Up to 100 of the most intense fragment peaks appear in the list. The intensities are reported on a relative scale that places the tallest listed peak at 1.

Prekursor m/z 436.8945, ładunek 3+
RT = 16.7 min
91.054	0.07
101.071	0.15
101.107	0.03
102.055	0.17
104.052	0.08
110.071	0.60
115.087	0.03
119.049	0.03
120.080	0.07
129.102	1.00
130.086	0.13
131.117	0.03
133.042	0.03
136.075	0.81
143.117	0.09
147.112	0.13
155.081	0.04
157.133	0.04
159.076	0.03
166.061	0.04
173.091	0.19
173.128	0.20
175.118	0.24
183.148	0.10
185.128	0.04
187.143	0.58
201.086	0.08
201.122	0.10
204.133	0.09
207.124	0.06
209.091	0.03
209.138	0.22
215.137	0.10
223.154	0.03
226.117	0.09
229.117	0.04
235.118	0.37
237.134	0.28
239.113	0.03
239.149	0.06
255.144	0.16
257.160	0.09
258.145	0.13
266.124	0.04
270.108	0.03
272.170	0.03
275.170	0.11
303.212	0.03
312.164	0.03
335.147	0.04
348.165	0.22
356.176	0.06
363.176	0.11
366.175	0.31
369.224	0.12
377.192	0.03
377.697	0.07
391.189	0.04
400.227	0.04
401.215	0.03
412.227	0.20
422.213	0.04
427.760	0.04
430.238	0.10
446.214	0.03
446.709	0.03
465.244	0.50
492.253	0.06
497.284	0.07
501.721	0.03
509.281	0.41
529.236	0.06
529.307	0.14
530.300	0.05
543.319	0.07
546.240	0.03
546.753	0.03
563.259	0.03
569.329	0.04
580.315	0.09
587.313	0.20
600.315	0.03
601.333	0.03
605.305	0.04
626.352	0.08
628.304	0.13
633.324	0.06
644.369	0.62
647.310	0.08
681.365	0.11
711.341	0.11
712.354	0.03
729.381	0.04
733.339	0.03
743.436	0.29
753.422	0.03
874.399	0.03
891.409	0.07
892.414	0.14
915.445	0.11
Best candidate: HVEVYTAPHQK (confident, 99%)
PTMs: none; Theoretical neutral mass: 1307.6622 Da; Precursor mass error: -0.4 ppm; Explained intensity: 51%; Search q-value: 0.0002; Source protein: Vesicle-fusing ATPase (MEDL_66060, A0A8S3VEG0); Protein positions: 48-58; Taxon: Mytilus edulis; Residues the ladder does not order: H1-V2
Ions assigned:
imm. Q: 101.071
imm. K: 101.107
imm. E: 102.055
imm. H: 110.071
y1-H2O: 129.102
y1-NH3: 130.086
imm. Y: 136.075
y1: 147.112
a2: 209.138
b2: 237.134
y4²⁺: 255.144
y2-H2O: 257.160
y2-NH3: 258.145
y2: 275.170
b3-H2O: 348.165
b6-H2O²⁺: 356.176
internal PHQ: 363.176
b3: 366.175
y3: 412.227
b4: 465.244
y4-NH3: 492.253
y4: 509.281
y5: 580.315
a5: 600.315
b5: 628.304
y6: 681.365
b6-H2O: 711.341
Looks chimeric with: KVTITGPR, 2+, precursor 436.27. Ions: y1 175.118, y2 272.170, y4 430.238, y5 543.319, y6 644.369, y7 743.436

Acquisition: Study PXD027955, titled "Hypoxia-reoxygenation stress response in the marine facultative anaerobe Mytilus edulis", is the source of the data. Sampled organism(s): Mytilus edulis. Recorded for this sample: material: digestive gland mitochondria; extract: phosphoprotein enrichment; treatment: hypoxia-reoxygenation (10 min anoxia, 15 min reoxygenation). Proteins were subjected to digestion with trypsin. Mass spectrometer used: Q Exactive.